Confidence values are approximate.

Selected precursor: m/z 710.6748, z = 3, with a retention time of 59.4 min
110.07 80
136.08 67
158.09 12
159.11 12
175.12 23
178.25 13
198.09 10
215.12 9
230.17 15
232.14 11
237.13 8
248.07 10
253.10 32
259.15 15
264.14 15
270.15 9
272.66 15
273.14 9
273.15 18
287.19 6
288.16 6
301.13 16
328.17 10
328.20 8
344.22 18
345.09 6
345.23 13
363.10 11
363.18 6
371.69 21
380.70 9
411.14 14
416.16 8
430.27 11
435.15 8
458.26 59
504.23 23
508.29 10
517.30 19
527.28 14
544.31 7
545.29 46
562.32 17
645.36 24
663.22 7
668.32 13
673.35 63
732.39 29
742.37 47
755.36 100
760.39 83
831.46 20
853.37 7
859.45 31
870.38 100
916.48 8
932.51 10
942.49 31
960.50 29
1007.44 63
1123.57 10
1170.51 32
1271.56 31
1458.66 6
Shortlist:
* (tmt)-GGNSQSVTYHDSC(cam)YLGR - 99%
Elemental formula: C86[13C]4H137N26[15N]O31S; Explained intensity: 86%; Cleavages seen: 16 of 16; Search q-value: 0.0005; Taxon: Desulfitobacterium hafniense; Precursor neutral mass: 2129.003 Da; Order not fixed by the main ion series: none
Identified fragments:
110.07 80 imm. H
136.08 67 imm. Y
158.09 12 y1-NH3
159.11 12 ?
175.12 23 y1
178.25 13 ?
198.09 10 ?
215.12 9 y2-NH3
230.17 15 whole tag
232.14 11 y2
237.13 8 ?
248.07 10 int. SC(cam)
253.10 32 int. HD
259.15 15 ?
264.14 15 ?
270.15 9 int. SVT-H2O
272.66 15 ?
273.14 9 int. YH-CO
273.15 18 ?
287.19 6 b1
288.16 6 int. SVT
301.13 16 int. YH
328.17 10 ?
328.20 8 y3-NH3
344.22 18 b2
345.09 6 int. DSC(cam)-H2O
345.23 13 y3
363.10 11 int. DSC(cam)
363.18 6 ?
371.69 21 ?
380.70 9 ?
411.14 14 int. SC(cam)Y
416.16 8 int. YHD
430.27 11 a3
435.15 8 ?
458.26 59 b3
504.23 23 y8²⁺
508.29 10 y4
517.30 19 a4
527.28 14 b4-H2O
544.31 7 ?
545.29 46 b4
562.32 17 ?
645.36 24 a5
663.22 7 ?
668.32 13 y5
673.35 63 b5
732.39 29 a6
742.37 47 b6-H2O
755.36 100 y6
760.39 83 b6
831.46 20 a7
853.37 7 ?
859.45 31 b7
870.38 100 y7
916.48 8 ?
932.51 10 a8
942.49 31 b8-H2O
960.50 29 b8
1007.44 63 y8
1123.57 10 b9
1170.51 32 y9
1271.56 31 y10
1458.66 6 ?

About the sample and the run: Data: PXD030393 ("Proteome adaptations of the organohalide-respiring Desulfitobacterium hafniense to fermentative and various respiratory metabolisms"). Sample origin: Desulfitobacterium hafniense DCB-2. The sample: strain: DCB-2; material: cells; extract: OFF-Gel peptide fraction; fraction: 09. Protein digestion was performed with trypsin. Spectra were recorded on Orbitrap Fusion Lumos using HCD fragmentation.